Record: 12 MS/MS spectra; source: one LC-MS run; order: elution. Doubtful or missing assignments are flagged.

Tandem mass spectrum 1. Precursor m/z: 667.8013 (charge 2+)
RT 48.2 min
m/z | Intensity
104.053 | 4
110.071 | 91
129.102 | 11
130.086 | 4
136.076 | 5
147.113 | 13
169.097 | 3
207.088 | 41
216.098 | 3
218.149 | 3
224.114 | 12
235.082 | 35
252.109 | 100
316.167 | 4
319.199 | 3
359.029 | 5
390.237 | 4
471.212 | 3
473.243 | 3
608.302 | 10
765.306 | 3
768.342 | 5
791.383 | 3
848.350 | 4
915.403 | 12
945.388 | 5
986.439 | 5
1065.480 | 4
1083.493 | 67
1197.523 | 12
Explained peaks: y1 147.11, y2 218.15, y3 319.20, y4 390.24, y6 608.30, y7 768.34, y8 915.40, y9 986.44, y10 1083.49, y11 1197.52, b2 252.11, b8 945.39, y1-H2O 129.10, y1-NH3 130.09, y10-H2O 1065.48, b2-NH3 235.08, a2 224.11, internal PA 169.10, internal PAF 316.17, imm(M) 104.05, imm(H) 110.07
Likeliest peptide: HNPAFC(cam)SMATAK
Match confidence: firm, 99%
Calculated mass: 1333.5907 Da
Peptide ends: one end was not made by the enzyme

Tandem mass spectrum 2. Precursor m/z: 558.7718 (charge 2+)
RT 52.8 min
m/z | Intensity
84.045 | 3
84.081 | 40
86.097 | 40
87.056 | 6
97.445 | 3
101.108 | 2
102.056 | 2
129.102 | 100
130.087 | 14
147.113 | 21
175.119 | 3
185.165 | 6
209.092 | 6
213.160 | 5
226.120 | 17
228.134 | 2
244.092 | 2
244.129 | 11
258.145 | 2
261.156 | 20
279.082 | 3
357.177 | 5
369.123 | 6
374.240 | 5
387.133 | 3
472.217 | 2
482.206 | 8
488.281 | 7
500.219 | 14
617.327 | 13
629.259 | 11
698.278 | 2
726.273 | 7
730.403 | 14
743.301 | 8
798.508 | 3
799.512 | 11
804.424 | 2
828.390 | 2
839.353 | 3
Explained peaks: y1 147.11, y2 261.16, y3 374.24, y4 488.28, y5 617.33, y6 730.40, b3 387.13, b4 500.22, b5 629.26, b6 743.30, y1-H2O 129.10, y1-NH3 130.09, y2-NH3 244.13, b3-H2O 369.12, b4-H2O 482.21, b6-NH3 726.27, b7-NH3 839.35, internal NI 228.13, internal EN 244.09, internal LEN 357.18, imm(E-H2O) 84.05, imm(K-NH3) 84.08, imm(L/I) 86.10, imm(N) 87.06, imm(K) 101.11, imm(E) 102.06
Likeliest peptide: C(pyrocam)DKLENINK
Match confidence: fair, 70%

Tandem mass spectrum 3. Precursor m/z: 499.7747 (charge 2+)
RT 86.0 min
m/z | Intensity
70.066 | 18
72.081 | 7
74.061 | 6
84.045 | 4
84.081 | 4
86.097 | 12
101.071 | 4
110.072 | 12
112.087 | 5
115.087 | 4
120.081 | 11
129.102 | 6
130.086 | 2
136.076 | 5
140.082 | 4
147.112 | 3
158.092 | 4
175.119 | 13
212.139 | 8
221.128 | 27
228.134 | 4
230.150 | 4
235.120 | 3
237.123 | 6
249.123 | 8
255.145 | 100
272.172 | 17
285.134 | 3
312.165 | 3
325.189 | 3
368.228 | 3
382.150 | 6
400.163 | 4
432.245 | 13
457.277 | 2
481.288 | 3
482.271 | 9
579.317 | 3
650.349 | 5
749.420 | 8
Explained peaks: y1 147.11, y4 432.25, y5 579.32, y6 650.35, y7 749.42, b2 249.12, y1-H2O 129.10, y1-NH3 130.09, y2-H2O 230.15, a1 74.06, a2 221.13, imm(P) 70.07, imm(V) 72.08, imm(K-NH3) 84.08, imm(F) 120.08
Likeliest peptide: TFVAFPSTK picked at isotope +1
Match confidence: firm, 99%
Calculated mass: 996.5280 Da

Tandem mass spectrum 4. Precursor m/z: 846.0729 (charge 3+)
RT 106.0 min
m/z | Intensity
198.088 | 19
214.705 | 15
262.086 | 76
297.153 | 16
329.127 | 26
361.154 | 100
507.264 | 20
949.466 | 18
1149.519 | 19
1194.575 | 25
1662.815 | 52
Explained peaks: y4 507.26, y10 1194.58, y14 1662.82, b2 262.09, b3 361.15, b2-CH4SO 198.09, b3-CH4SO 297.15, internal PAC(cam) 329.13
Likeliest peptide: M(ox)NVAPAC(cam)LPQKDWAESTLMTQK picked at isotope +1
Match confidence: tentative, 60%

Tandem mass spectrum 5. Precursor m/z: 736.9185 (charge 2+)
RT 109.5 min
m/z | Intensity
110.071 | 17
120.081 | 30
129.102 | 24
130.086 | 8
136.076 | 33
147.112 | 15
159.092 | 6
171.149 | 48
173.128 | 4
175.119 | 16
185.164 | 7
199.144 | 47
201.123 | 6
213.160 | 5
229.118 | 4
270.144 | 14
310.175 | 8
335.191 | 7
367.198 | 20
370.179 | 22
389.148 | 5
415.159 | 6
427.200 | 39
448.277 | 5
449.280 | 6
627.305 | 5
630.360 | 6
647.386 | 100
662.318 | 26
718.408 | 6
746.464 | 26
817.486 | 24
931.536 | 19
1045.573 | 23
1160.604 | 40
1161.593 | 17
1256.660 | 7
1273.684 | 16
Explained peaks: y1 175.12, y5 647.39, y6 746.46, y7 817.49, y8 931.54, y9 1045.57, y10 1160.60, y11 1273.68, b2 199.14, y5-NH3 630.36, y11-NH3 1256.66, a2 171.15, internal VI-CO 185.16, internal ID-CO 201.12, internal VI 213.16, internal ID 229.12, internal DNNA 415.16, imm(Y) 136.08
Likeliest peptide: VVIDNNAVPYLVR picked at isotope +1
Match confidence: firm, 99%
Calculated mass: 1470.8195 Da

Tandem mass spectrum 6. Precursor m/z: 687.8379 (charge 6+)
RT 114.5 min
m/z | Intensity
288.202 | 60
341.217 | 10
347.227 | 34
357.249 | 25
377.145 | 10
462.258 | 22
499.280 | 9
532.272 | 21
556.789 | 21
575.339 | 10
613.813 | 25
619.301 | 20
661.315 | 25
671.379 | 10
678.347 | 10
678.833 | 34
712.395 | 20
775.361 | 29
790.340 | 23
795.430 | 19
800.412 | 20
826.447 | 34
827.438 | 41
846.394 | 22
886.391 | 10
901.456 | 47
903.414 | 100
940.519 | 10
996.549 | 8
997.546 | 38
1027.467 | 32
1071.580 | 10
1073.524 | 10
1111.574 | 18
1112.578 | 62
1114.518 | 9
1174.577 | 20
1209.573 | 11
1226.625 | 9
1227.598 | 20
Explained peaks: y2 288.20, y4 532.27, y5 661.32, y6 775.36, y7 846.39, y8 903.41, y10 1073.52, y11 1174.58, y8-NH3 886.39
Likeliest peptide: IIAC(cam)ASYKPSKEESTSGSSHAVMDISLPTGIGANEEDLR picked at isotope +1
Match confidence: tentative, 60%

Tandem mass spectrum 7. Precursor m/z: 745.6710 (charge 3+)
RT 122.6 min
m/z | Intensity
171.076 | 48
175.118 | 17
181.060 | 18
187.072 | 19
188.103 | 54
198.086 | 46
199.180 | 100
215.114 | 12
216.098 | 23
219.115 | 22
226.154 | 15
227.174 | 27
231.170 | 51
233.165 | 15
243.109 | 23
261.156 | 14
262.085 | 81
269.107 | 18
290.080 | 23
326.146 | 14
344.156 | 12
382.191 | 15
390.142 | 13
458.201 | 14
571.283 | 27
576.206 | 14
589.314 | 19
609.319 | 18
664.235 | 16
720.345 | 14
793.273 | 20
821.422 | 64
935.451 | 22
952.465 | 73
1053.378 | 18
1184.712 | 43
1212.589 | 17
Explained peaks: y2 231.17, b2 216.10, b3 344.16, b4 458.20, b5 571.28, b7 821.42, b8 952.47, b10 1212.59, b2-H2O 198.09, b3-H2O 326.15, a2 188.10, internal LHM 382.19, internal QNM(ox) 390.14, internal PYGC(cam)GE 664.24
Likeliest peptide: NTQNLLHMPYGC(cam)GEQNM(ox)VL
Match confidence: good, 90%
Calculated mass: 2233.9918 Da
Peptide ends: one end was not made by the enzyme

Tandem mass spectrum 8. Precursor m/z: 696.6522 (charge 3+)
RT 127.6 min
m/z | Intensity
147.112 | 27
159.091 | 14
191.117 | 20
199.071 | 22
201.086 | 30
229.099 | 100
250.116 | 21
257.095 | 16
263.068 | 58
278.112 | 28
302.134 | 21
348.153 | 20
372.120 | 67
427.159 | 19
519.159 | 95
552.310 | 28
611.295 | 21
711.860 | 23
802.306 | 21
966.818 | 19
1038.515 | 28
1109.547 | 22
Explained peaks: y1 147.11, y4 552.31, y8 1038.52, y9 1109.55, y12 2+ 711.86, b2 257.10, b3 372.12, b4 519.16, b7-CH4SO 802.31, a2 229.10, internal AE 201.09, internal NY-CO 250.12, internal DM(ox) 263.07, internal NY 278.11, internal FAE 348.15
Likeliest peptide: C(pyrocam)LDM(ox)FAELAENKDNYKK
Match confidence: fair, 75%

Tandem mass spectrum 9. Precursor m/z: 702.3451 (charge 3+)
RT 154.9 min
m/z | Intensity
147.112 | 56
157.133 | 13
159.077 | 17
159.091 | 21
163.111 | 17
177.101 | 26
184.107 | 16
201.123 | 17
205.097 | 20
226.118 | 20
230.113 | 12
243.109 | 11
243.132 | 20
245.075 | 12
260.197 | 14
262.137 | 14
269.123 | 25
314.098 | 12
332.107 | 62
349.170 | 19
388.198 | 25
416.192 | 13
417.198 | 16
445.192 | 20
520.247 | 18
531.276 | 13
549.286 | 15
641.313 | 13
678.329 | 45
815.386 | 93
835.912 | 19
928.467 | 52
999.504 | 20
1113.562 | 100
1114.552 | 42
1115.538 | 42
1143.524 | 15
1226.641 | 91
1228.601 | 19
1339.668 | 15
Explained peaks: y1 147.11, y2 262.14, y3 349.17, y5 549.29, y6 678.33, y7 815.39, y8 928.47, y9 999.50, y10 1113.56, y11 1226.64, y15 2+ 835.91, b3 230.11, y5-H2O 531.28, b4-H2O 269.12, b5-H2O 416.19, internal GT 159.08, internal GF-CO 177.10, internal SL 201.12, internal GF 205.10, internal EI 243.13, internal DE 245.08, internal SDE-H2O 314.10, internal SDE 332.11, internal ESLS 417.20, internal SDEI 445.19
Likeliest peptide: AGTGFSDEILNALHESLSDK picked at isotope +1
Match confidence: firm, 99%
Calculated mass: 2103.0120 Da

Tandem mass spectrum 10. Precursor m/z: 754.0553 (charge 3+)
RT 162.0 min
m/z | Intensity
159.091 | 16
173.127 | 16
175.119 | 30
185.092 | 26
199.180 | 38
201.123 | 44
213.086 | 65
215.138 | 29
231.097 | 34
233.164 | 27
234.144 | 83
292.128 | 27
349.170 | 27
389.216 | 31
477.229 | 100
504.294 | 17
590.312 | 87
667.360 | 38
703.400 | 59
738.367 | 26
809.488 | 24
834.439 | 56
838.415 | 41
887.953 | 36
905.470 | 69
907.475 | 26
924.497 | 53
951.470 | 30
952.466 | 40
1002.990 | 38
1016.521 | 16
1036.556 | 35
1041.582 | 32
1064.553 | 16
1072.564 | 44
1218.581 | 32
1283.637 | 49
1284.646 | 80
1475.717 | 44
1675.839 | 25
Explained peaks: none made
Likeliest peptide: unidentified

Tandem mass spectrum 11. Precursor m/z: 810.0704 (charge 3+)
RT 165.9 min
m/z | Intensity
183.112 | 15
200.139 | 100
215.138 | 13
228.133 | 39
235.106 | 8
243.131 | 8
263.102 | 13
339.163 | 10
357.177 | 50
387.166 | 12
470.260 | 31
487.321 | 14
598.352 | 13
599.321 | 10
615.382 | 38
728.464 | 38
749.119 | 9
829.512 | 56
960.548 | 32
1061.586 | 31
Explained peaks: y4 487.32, y5 615.38, y6 728.46, y7 829.51, y8 960.55, y9 1061.59, b2 228.13, b3 357.18, b4 470.26, y5-NH3 598.35, b3-H2O 339.16, a2 200.14, internal TI 215.14, internal DF-CO 235.11, internal IE 243.13, internal DF 263.10
Likeliest peptide: NIELLDDFDEYTMTIQQVIK
Match confidence: good, 90%
Calculated mass: 2427.1879 Da
Peptide ends: one end was not made by the enzyme

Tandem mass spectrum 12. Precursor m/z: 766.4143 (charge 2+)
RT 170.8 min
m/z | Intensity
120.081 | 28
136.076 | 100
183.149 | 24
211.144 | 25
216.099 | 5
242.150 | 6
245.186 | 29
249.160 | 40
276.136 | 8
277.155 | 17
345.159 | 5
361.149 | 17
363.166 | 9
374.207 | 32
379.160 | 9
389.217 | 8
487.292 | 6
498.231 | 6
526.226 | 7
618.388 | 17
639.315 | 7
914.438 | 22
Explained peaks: y2 245.19, y5 618.39, b3 379.16, b4 526.23, b5 639.32, b7 914.44, b3-H2O 361.15, a4 498.23, internal PI-CO 183.15, internal PI 211.14, internal SQ 216.10, internal IQ 242.15, internal IY-CO 249.16, internal QF 276.14, internal IY 277.16, internal SQF 363.17, internal PIY 374.21, internal QFI 389.22, internal PIYL 487.29, imm(F) 120.08, imm(Y) 136.08
Likeliest peptide: YSQFIQFPIYLL
Match confidence: good, 90%
Calculated mass: 1530.8123 Da
Peptide ends: one end was not made by the enzyme

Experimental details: Enzymatic digestion was performed using trypsin. Mass spectrometer: Q Exactive Plus.